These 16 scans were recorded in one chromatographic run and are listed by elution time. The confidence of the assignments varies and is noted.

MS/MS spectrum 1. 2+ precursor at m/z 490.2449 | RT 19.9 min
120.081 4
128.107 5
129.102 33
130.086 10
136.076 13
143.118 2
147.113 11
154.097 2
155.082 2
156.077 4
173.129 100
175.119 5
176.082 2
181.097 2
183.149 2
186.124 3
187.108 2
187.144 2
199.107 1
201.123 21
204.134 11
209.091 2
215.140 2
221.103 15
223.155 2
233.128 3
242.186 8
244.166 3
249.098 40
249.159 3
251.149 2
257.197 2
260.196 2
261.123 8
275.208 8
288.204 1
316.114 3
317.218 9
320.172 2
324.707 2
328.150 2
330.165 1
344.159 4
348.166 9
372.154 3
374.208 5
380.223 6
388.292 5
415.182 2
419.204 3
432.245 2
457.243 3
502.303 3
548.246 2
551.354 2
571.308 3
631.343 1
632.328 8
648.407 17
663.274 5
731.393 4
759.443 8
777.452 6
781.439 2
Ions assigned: y1 +K at 147.113, y2 +L at 260.196, y3 +G at 317.218, y4 +D at 432.245, b4 at 548.246, b5 +D at 663.274, y1-H2O at 129.102, y1-NH3 at 130.086, y2-H2O at 242.186, imm F at 120.081
Assignment: EDFRDGLK
Estimated confidence: more likely than not
Close rivals: none

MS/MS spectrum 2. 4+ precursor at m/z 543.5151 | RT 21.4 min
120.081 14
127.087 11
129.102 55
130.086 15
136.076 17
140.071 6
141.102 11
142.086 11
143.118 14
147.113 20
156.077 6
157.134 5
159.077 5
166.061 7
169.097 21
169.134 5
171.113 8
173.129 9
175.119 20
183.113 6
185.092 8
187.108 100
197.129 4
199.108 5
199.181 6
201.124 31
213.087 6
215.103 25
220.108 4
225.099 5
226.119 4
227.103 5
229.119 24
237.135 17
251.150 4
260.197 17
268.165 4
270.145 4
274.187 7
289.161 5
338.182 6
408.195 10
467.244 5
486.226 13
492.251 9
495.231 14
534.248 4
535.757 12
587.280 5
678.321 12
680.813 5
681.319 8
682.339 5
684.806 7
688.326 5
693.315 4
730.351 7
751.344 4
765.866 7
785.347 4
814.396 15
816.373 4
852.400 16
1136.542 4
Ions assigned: y1 +K at 147.113, y2 +I at 260.197, y9 at 1136.542, y11++ +SH at 680.813, y12++ +V at 730.351, y13++ +A at 765.866, y14++ +P at 814.396, b2 +DV at 215.103, y1-H2O at 129.102, y1-NH3 at 130.086, a2 at 187.108, int. PAV at 268.165, int. TPA at 270.145, y11++ isotope at 681.319
Assignment: DVVETPAVSHDEHTHQEIK
Estimated confidence: highly likely
Close rivals: none
Modifications: none

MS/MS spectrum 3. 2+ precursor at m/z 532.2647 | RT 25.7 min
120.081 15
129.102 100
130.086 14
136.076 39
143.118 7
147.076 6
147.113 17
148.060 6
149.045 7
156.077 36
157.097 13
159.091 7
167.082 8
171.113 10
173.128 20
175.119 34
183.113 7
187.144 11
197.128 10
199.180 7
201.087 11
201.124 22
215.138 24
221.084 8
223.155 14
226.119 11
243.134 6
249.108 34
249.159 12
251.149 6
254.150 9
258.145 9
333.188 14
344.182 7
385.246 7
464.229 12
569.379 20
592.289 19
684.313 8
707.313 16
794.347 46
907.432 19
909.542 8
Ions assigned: y1 +R at 175.119, y3 +SA at 333.188, y4 +M at 464.229, y5 +Q at 592.289, y6 +D at 707.313, y7 +S at 794.347, y8 +L at 907.432, b2 +GV at 157.097, a2 at 129.102
Assignment: GVLSDQMSAR
Estimated confidence: almost certain
Close rivals: none
Modifications: none

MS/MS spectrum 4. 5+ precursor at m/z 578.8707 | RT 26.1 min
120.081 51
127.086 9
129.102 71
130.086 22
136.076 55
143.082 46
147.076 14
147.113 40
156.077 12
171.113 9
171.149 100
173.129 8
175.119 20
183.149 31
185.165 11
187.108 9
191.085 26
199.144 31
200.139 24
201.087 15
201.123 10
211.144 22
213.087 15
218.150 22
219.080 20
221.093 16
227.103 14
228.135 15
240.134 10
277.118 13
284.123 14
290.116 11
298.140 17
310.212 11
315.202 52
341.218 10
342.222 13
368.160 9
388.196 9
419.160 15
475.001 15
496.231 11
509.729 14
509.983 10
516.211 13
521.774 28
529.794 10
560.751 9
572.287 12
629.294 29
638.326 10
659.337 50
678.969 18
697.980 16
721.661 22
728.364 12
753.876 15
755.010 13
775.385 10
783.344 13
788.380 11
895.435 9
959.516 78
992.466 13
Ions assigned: y1 +K at 147.113, y2 +A at 218.150, y3 +P at 315.202, y6 +DAH at 638.326, y7 +H at 775.385, y7++ at 388.196, y9++ +SE at 496.231, y10++ +E at 560.751, y15++ at 783.344, y19+++ at 678.969, y20+++ +G at 697.980, y21+++ +A at 721.661, b2 +SM at 219.080, b3 +A at 290.116, b4 +E at 419.160, b5 +P at 516.211, b6 +L at 629.294, b7 +V at 728.364, y1-H2O at 129.102, y1-NH3 at 130.086, y2-H2O at 200.139, y2-NH3 at 201.123, a2 at 191.085, int. VAG at 228.135, int. AEP at 298.140, int. PLV at 310.212, int. LVAG at 341.218
Assignment: SMAEPLVAGPDEKGETSAESEHDAHPAK
Estimated confidence: almost certain
Close rivals: none
Modifications: none

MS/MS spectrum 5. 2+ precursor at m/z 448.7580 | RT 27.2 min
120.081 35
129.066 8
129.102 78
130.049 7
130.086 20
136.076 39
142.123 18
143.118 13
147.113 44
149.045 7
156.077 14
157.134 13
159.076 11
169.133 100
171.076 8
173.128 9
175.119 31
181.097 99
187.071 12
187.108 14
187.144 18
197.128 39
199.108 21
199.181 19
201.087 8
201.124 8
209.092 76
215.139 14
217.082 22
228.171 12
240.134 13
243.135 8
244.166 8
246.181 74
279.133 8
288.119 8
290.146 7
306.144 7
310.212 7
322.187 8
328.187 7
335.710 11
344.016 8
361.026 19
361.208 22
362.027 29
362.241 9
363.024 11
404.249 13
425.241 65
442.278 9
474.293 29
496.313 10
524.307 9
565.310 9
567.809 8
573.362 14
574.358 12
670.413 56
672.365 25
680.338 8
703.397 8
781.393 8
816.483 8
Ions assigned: y1 +K at 147.113, y2 +V at 246.181, y3 +D at 361.208, y4 +L at 474.293, y5 +V at 573.362, y6 +P at 670.413, y6++ at 335.710, y1-H2O at 129.102, y1-NH3 at 130.086, y2-H2O at 228.171, b2-H2O at 209.092, b3-H2O at 306.144, a2 at 199.108, int. PVL at 310.212, int. VLD at 328.187, int. PVLD at 425.241, int. PVLDV at 524.307
Assignment: EPPVLDVK
Estimated confidence: almost certain
Close rivals: none
Modifications: none

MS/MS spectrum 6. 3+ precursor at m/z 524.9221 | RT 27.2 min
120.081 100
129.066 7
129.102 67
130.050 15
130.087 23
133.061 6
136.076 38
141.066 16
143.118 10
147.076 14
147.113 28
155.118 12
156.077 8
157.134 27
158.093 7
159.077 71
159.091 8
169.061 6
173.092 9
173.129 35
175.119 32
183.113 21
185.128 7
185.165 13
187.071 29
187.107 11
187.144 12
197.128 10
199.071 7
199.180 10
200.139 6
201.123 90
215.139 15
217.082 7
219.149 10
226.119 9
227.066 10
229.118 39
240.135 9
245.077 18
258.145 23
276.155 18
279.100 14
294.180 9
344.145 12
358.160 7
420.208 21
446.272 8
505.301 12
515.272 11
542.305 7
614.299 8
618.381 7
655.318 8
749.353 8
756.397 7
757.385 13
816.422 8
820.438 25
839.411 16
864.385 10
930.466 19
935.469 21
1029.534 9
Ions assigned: y1 +K at 147.113, y2 +E at 276.155, y7 at 816.422, y8 +N at 930.466, y9 +V at 1029.534, y9++ at 515.272, b2 +DA at 187.071, y1-H2O at 129.102, y1-NH3 at 130.087, y2-H2O at 258.145, b2-H2O at 169.061, a2 at 159.077, int. EDI at 358.160
Assignment: DAEDIVNTARPDEK
Estimated confidence: highly likely
Close rivals: none
Modifications: none

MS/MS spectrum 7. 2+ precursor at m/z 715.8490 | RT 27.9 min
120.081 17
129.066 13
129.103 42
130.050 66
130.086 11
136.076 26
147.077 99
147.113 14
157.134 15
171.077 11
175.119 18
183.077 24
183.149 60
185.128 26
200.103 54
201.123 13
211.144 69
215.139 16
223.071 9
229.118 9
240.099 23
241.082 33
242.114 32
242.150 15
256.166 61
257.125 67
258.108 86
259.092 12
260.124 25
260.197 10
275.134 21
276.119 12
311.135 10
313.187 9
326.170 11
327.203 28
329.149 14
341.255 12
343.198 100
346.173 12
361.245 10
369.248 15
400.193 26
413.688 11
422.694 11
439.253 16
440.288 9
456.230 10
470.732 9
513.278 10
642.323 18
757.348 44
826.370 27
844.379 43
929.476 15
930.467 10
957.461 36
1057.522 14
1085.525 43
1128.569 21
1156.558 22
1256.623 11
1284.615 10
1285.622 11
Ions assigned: y1 +Q at 147.077, y2 +Q at 275.134, y3 +A at 346.173, b3 +RQD at 400.193, b4 +L at 513.278, b5 +E at 642.323, b6 +D at 757.348, b7 +S at 844.379, b7++ at 422.694, b8 +L at 957.461, b9 +Q at 1085.525, b10 +A at 1156.558, b11 +Q at 1284.615, y1-H2O at 129.066, y1-NH3 at 130.050, y2-H2O at 257.125, y2-NH3 at 258.108, y3-NH3 at 329.149, b7-H2O at 826.370, b7-H2O++ at 413.688, a9 at 1057.522, a10 at 1128.569, a11 at 1256.623, int. LQA at 313.187, b11 isotope at 1285.622
Assignment: RQDLEDSLQAQQ
Estimated confidence: almost certain
Close rivals: none
Modifications: none

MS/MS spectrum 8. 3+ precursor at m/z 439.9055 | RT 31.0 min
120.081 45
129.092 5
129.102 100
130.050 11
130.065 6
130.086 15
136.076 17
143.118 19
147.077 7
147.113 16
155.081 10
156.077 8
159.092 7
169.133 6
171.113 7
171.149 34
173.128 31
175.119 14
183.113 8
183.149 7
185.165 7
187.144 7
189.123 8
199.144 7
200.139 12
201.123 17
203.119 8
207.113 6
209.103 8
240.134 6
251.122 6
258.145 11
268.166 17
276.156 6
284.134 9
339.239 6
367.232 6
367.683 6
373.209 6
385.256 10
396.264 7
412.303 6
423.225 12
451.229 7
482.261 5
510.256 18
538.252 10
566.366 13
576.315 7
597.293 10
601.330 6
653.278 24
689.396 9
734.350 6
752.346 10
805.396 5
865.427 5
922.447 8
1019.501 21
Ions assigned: y1 +K at 147.113, y2 +E at 276.156, y3 +F at 423.225, y4 +D at 538.252, y5 +D at 653.278, y6 +V at 752.346, y7 +L at 865.427, y8 +G at 922.447, y9 +P at 1019.501, y9++ at 510.256, b2 +VA at 171.113, b4 +KP at 396.264, b6 +GL at 566.366, y1-H2O at 129.102, y1-NH3 at 130.086, y2-H2O at 258.145, a2 at 143.118, int. PGL at 268.166, int. PGLV at 367.232, int. PGLVD at 482.261, imm F at 120.081
Assignment: VAKPGLVDDFEK
Estimated confidence: almost certain
Close rivals: none
Modifications: none

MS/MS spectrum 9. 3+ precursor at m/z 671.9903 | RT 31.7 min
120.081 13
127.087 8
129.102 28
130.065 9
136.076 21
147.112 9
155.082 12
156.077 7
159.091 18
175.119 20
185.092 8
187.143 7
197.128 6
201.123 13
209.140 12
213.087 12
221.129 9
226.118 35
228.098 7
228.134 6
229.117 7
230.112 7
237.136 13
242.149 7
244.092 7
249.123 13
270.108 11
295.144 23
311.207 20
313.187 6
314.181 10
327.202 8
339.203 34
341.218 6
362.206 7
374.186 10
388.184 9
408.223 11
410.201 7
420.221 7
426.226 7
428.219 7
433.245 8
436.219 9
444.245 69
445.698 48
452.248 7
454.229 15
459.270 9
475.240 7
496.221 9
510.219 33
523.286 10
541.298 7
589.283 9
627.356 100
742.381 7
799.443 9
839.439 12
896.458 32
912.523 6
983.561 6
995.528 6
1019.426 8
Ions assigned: y1 +R at 175.119, y5 at 627.356, y5++ at 314.181, y6 +D at 742.381, y7 +P at 839.439, y7++ at 420.221, y8 +G at 896.458, y9 +V at 995.528, b2 +HV at 237.136, b4 +TH at 475.240, b5 +N at 589.283, b5++ at 295.144, b6++ +W at 388.184, b7++ +D at 445.698, b8 +E at 1019.426, b8++ at 510.219, b4-H2O++ at 229.117, a2 at 209.140, int. GP-CO at 127.087, int. GP at 155.082, int. PD-CO at 185.092, int. VT at 201.123, int. PD at 213.087, int. QL at 242.149, int. GPD at 270.108, imm W at 159.091
Assignment: HVTHNWDEVGPDPNQLR
Estimated confidence: almost certain
Close rivals: none
Modifications: none

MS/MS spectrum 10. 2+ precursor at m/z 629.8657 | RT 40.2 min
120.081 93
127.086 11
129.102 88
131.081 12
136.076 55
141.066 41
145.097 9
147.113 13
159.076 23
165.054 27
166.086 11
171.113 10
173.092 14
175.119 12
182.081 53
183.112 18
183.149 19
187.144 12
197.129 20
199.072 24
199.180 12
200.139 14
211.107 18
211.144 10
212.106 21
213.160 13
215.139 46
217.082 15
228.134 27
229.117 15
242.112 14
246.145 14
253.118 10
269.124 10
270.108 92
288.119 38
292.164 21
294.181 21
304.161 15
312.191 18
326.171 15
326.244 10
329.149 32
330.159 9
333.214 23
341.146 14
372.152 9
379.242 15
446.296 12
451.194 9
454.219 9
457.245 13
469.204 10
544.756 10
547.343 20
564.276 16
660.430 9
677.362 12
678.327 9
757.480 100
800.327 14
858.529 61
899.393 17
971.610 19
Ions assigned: y1 +K at 147.113, y3 +SV at 333.214, y4 +I at 446.296, y5 +T at 547.343, y6 +I at 660.430, y7 +P at 757.480, y7++ at 379.242, y8 +T at 858.529, y9 +I at 971.610, b2 +AS at 159.076, b3 +E at 288.119, y1-H2O at 129.102, b2-H2O at 141.066, b3-H2O at 270.108, a2 at 131.081, int. ITP-H2O at 294.181, int. ITP at 312.191
Assignment: ASEITPITISVK
Estimated confidence: almost certain
Close rivals: none
Modifications: none

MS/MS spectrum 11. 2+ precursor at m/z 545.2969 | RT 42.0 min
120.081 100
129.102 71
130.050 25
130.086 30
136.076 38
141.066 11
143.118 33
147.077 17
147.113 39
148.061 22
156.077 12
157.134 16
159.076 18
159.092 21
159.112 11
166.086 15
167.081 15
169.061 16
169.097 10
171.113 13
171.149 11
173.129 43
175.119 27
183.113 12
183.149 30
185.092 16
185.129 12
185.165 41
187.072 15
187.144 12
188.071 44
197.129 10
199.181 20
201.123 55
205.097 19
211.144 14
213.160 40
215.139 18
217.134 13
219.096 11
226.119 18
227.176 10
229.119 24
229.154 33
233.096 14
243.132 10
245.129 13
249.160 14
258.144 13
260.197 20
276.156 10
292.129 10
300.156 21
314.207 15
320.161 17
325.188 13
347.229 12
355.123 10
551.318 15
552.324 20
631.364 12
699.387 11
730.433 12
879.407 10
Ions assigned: y1 +K at 147.113, y2 +E at 276.156, y5 +ELI at 631.364, y6 +V at 730.433, y1-H2O at 129.102, y1-NH3 at 130.086, y2-H2O at 258.144, a2 at 233.096
Assignment: EMVVELIEK
Estimated confidence: more likely than not
Close rivals: none

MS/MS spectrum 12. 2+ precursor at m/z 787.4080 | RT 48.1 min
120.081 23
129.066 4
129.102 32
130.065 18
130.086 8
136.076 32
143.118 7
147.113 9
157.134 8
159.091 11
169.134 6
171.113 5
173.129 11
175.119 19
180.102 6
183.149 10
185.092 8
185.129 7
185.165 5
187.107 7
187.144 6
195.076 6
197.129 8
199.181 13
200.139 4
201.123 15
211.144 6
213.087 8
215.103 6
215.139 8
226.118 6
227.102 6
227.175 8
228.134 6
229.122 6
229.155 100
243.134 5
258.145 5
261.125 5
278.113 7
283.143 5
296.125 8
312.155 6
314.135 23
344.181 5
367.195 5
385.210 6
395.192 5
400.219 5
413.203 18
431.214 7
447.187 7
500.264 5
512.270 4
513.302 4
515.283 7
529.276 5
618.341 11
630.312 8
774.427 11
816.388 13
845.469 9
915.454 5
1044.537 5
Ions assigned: y2 +PL at 229.155, y9 at 1044.537, b4 at 431.214, y2-H2O at 211.144, b2-H2O at 213.087, b3-H2O at 314.135, b4-H2O at 413.203, b5-H2O at 512.270, int. VTG at 258.145, int. VWDK at 529.276, imm W at 159.091
Assignment: ETTVVWDKVTGEPL
Estimated confidence: about even
Close rivals: none

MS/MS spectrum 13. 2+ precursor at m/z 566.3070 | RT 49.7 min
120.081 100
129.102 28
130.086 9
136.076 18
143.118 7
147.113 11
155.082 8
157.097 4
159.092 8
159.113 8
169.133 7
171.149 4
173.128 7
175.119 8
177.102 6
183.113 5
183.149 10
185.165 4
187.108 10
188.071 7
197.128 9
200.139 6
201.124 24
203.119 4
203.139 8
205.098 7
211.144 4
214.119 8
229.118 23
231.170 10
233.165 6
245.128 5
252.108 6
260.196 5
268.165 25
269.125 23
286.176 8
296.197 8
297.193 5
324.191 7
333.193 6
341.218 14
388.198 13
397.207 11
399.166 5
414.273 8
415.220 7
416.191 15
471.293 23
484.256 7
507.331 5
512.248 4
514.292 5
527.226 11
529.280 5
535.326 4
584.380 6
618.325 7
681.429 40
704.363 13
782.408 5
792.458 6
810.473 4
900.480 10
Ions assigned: y2 +IA at 203.139, y6 at 618.325, b2 +VS at 187.108, b3 +V at 286.176, b5 +VE at 514.292, b8 +PGN at 782.408, b3-H2O at 268.165, a2 at 159.113, int. PGN at 269.125, int. SVVE at 415.220, int. PGNF at 416.191, int. PGNFI at 529.280, imm F at 120.081
Assignment: VSVVEPGNFIA
Estimated confidence: more likely than not
Close rivals: none

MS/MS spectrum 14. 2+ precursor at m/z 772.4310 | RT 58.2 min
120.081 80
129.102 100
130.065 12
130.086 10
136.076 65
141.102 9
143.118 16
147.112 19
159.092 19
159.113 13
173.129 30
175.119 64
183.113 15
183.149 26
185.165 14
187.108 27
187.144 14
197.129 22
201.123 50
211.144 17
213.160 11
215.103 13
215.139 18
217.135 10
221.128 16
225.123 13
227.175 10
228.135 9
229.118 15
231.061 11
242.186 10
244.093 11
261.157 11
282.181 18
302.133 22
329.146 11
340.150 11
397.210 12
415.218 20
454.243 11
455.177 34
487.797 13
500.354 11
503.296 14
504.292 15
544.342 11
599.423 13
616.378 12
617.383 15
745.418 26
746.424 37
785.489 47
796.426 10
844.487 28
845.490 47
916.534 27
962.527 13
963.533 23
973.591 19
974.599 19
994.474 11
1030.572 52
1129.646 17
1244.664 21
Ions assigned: y1 +R at 175.119, y4 +LLV at 500.354, y5 +V at 599.423, y7 +GE at 785.489, y8 +M at 916.534, y9 +N at 1030.572, y10 +V at 1129.646, y11 +D at 1244.664, b2 +LS at 201.123, b4 +VD at 415.218, b2-H2O at 183.113, b3-H2O at 282.181, b4-H2O at 397.210, a2 at 173.129, int. SVD at 302.133, int. DVN at 329.146
Assignment: LSVDVNMGEVLLVR
Estimated confidence: almost certain
Close rivals: none
Modifications: none

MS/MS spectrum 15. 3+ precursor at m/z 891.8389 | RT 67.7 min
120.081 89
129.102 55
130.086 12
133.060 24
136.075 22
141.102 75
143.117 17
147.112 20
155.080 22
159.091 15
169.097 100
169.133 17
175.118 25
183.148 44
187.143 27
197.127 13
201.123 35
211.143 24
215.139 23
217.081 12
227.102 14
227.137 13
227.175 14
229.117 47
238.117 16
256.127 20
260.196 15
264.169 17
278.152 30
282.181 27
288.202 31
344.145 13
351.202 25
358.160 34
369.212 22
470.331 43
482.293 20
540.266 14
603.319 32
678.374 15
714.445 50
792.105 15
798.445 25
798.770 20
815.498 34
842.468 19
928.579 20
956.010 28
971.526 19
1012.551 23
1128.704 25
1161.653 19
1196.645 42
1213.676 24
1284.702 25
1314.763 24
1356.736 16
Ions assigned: y1 +R at 175.118, y2 +L at 288.202, y7 at 842.468, y8 +E at 971.526, y11 +GGK at 1213.676, y12 +A at 1284.702, y13++ +A at 678.374, y18++ at 956.010, y19++ +L at 1012.551, y23++ at 1196.645, b2 +AP at 169.097, b3 +L at 282.181, b3-H2O at 264.169, a2 at 141.102, int. PGT-H2O at 238.117, int. PGT at 256.127, int. LDD at 344.145, int. LPGT at 369.212, int. PGTLL at 482.293
Assignment: APLPGTLLLDDIVAAGGKEQNLAQLR
Estimated confidence: highly likely
Close rivals: none
Modifications: none

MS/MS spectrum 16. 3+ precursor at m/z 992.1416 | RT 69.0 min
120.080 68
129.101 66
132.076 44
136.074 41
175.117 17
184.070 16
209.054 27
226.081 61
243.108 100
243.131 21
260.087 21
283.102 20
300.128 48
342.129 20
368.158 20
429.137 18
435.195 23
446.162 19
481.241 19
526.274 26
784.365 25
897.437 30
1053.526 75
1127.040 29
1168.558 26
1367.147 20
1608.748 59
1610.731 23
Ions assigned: y1 +R at 175.117, y4 +FGF at 526.274, y6 +EE at 784.365, y7 +L at 897.437, y9 +GV at 1053.526, y10 +D at 1168.558, y14 at 1608.748, b2 +NQ at 243.108, b3 +G at 300.128, b2-NH3 at 226.081, b3-NH3 at 283.102, b4-NH3 at 446.162, int. IE at 243.131, int. PED at 342.129, int. GYF at 368.158, int. GYFL at 481.241, imm F at 120.080, imm Y at 136.074
Assignment: NQGYFLIEEGSKPEDVDGVLEEFGFR
Estimated confidence: highly likely
Close rivals: none
Modifications: none

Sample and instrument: The material is from Mus musculus. The study examines how loss of complex I subunit NDUFS4, in a mouse model of Leigh syndrome, affects complex I structure, assembly and function. This dataset gives label-free relative quantification of proteins in kidney mitochondrial membranes from wild-type and ndufs4 knockout littermates, with repeated injections of one sample per genotype. Conditions of this sample: material: kidney mitochondrial membranes; genotype: Ndufs4 knockout (-/-); health: Leigh syndrome model; time: age 4-5 weeks. Protease: trypsin. The measurements used Q Exactive HF as the mass spectrometer and HCD for fragmentation.